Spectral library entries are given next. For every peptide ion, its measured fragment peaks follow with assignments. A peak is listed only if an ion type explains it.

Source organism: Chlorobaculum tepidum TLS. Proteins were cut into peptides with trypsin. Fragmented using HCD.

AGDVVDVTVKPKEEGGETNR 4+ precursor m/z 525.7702
187.107	58	DV-CO internal
199.144	5	VV internal
201.123	4	VT internal
215.102	34	DV internal
226.155	8	KP internal
228.170	8	VK internal
244.092	29	b3+
272.124	20	GDV internal
298.140	14	DVT-H2O internal
314.171	11	DVV internal
316.151	14	DVT internal
390.210	9	y3+
415.220	8	VDVT internal
429.197	4	DVVD internal
482.249	7	y13+++
515.274	6	y14+++
553.617	13	y15+++
558.768	25	y10++
576.275	5	y5+
586.639	11	y16+++
622.815	25	y11++
633.295	21	y6+
672.350	7	y12++
672.852	8	y12++ M+1
714.366	4	y13-NH3++
722.873	35	y13++
762.336	13	y7+
772.407	24	y14++
820.914	7	y15-H2O++
821.414	8	y15-NH3++
829.921	56	y15++
879.455	32	y16++
891.379	14	y8+
1019.480	6	y9+
1099.498	4	y10-NH3+
1116.527	100	y10+
1244.624	15	y11+
Posterior probability: 0.99

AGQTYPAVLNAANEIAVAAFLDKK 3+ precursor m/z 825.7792
186.087	34	GQ internal
212.103	29	QT-H2O internal
219.112	20	AF internal
228.134	13	LN internal
229.130	13	a3+
230.113	15	QT internal
237.123	33	TY-CO internal
242.149	14	AVA internal
244.129	22	DK internal
247.107	22	TY-H2O internal
257.124	41	b3+
265.118	23	TY internal
268.165	100	PAV internal
275.208	38	y2+
290.150	15	AAF internal
299.171	21	LNA internal
315.129	14	ANE internal
340.162	73	b4-H2O+
358.172	35	b4+
381.250	36	PAVL internal
390.237	21	y3+
495.292	16	PAVLN internal
503.225	36	b5-H2O+
503.320	13	y4+
521.236	28	b5+
566.329	24	PAVLNA internal
650.388	33	y5+
721.424	37	y6+
792.462	87	y7+
891.528	29	y8+
962.568	78	y9+
978.053	49	y19++
1075.651	41	y10+
1204.694	23	y11+
1318.739	39	y12+
1389.780	39	y13+
1460.804	44	y14+
1574.858	43	y15+
1687.944	18	y16+
Posterior probability: 0.99

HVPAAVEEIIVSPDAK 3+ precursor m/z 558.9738
200.139	23	y2-H2O+
209.139	20	a2+
213.087	17	PD internal
215.139	29	EI-CO internal
218.150	34	y2+
229.118	7	VE internal
231.096	9	EE-CO internal
237.134	40	b2+
240.135	11	PAA internal
241.082	9	EE-H2O internal
243.134	24	EI internal
259.092	24	EE internal
284.124	16	PDA internal
288.168	11	b6++
300.119	11	SPD internal
339.203	13	VPAA internal
417.210	8	b8++
430.230	72	y4+
468.248	12	PAAVE internal
476.261	54	b5+
499.249	8	y5-H2O+
517.261	100	y5+
575.330	67	b6+
597.289	34	PAAVEE internal
598.318	10	y6-H2O+
616.329	77	y6+
704.373	32	b7+
729.414	84	y7+
833.414	90	b8+
842.501	18	y8+
946.498	34	b9+
Posterior probability: 0.99

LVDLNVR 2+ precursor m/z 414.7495
185.165	62	a2+
213.160	8	b2+
257.160	6	y2-NH3+
343.161	8	DLN internal
371.204	7	y3-NH3+
388.231	7	y3+
501.314	43	y4+
599.313	5	y5-NH3+
616.341	100	y5+
715.409	31	y6+
Posterior probability: 0.98

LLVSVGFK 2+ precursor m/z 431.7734
185.165	16	LV-CO internal
187.108	11	VS internal
199.180	100	a2+
213.160	7	LV internal
226.119	7	SVG-H2O internal
227.175	34	b2+
244.129	17	SVG internal
294.181	18	y2+
300.191	3	LVS internal
343.197	7	VSVG internal
351.203	48	y3+
391.198	6	SVGF internal
450.271	23	y4+
537.303	49	y5+
636.372	91	y6+
749.456	27	y7+
Posterior probability: 0.99